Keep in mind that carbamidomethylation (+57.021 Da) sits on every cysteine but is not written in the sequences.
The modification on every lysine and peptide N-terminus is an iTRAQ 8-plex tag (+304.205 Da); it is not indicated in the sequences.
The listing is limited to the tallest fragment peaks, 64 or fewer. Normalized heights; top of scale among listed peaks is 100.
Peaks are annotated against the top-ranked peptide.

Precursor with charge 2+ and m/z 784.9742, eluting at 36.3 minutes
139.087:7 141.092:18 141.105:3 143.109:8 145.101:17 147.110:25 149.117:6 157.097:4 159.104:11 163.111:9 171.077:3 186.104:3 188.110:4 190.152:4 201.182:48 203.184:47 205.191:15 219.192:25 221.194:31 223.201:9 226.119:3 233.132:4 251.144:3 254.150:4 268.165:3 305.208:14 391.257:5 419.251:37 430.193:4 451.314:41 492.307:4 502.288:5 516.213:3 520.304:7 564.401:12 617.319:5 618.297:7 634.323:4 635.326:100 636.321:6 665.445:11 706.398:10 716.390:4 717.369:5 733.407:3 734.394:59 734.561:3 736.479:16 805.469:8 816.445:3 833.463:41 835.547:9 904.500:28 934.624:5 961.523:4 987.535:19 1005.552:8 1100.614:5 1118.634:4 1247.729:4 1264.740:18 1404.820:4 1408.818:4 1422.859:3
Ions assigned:
- 451.314: y1
- 564.401: y2
- 665.445: y3
- 736.479: y4
- 835.547: y5
- 934.624: y6
- 419.251: b1
- 520.304: b2
- 635.326: b3
- 734.394: b4
- 833.463: b5
- 904.500: b6
- 1005.552: b7
- 1118.634: b8
- 502.288: b2-H2O
- 617.319: b3-H2O
- 618.297: b3-NH3
- 716.390: b4-H2O
- 717.369: b4-NH3
- 816.445: b5-NH3
- 987.535: b7-H2O
- 1100.614: b8-H2O
- 391.257: a1
- 492.307: a2
- 706.398: a4
- 805.469: a5
- 305.208: whole tag
Best candidate: NTDVVATLK (confidence 0.99)
Molecular formula: C55[13C]14H121N17[15N]2O21; Theoretical neutral mass: 1567.9395 Da; Precursor error: -3.6 ppm; Share of listed intensity explained: 56%; Cleavages seen: 8 of 8; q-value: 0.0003

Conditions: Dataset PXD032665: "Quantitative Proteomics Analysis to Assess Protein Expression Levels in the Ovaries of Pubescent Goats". Organism: Capra hircus. Experimental condition: strain: Anhui white goat; material: ovary; itraq mix: prepubertal and pubertal ovaries. Protein digestion was performed with trypsin. Which instrument? Q Exactive HF.